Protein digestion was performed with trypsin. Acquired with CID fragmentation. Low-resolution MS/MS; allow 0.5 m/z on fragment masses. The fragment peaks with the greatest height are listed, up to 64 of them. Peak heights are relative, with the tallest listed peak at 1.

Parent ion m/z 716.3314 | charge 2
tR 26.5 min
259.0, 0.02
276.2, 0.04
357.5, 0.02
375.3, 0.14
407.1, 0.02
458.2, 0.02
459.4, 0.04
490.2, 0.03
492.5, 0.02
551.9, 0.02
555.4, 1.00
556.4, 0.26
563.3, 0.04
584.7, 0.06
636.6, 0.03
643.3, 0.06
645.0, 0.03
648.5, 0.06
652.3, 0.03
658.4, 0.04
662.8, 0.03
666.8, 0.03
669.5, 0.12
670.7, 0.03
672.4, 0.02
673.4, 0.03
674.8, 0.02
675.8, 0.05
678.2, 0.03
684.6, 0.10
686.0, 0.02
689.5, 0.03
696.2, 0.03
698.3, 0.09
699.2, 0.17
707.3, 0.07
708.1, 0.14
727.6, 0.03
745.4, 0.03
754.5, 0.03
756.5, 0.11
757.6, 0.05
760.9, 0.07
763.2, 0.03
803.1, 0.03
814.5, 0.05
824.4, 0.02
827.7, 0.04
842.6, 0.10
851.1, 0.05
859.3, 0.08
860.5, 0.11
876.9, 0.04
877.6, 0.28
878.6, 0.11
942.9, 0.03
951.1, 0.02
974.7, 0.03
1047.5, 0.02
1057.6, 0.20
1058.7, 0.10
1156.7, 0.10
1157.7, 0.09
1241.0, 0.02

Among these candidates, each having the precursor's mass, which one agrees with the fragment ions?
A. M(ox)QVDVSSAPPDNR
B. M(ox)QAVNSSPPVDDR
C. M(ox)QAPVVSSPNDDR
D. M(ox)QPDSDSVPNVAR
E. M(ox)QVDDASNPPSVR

Option E: M(ox)QVDDASNPPSVR.

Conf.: almost certain, 99%
Peaks accounted for: 276.2 b2 | 375.3 b3 | 458.2 y4 | 490.2 b4 | 555.4 y5 | 556.4 y5 M+1 | 652.3 y6-NH3 | 658.4 b6-H2O | 669.5 y6 | 745.4 b7-H2O | 756.5 y7 | 757.6 y7 M+1 | 763.2 b7 | 859.3 b8-H2O | 860.5 b8-NH3 | 877.6 b8 | 878.6 b8 M+1 | 1057.6 y10 | 1058.7 y10 M+1 | 1156.7 y11 | 1157.7 y11 M+1